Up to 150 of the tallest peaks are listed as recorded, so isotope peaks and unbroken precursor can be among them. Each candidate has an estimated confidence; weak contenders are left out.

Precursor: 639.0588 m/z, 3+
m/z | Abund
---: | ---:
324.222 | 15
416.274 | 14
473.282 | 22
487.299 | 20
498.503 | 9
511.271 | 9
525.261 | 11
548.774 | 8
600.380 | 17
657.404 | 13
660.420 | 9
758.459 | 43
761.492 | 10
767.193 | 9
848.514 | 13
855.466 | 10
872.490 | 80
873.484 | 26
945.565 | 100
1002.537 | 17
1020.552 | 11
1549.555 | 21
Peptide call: FSVPLILSLPSTVISLTK - 0.90
Elemental formula: C91H155N19O25; Calculated monoisotopic mass: 1914.1442 Da; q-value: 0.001; Stretches of unproven order: F1-I6, L7-L9, V13-K18
Assigned peaks:
y9 945.565
y9 2+ 473.282
y8 848.514
b6 657.404
y7 761.492
y6 660.420

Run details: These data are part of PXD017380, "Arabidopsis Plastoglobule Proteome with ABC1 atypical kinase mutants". organism=Arabidopsis thaliana. The sample: strain: Col-0; time: 2.5 weeks growth; medium: soil, 16 hour photoperiod. Digested with trypsin. Mass spectrometer used: Q Exactive.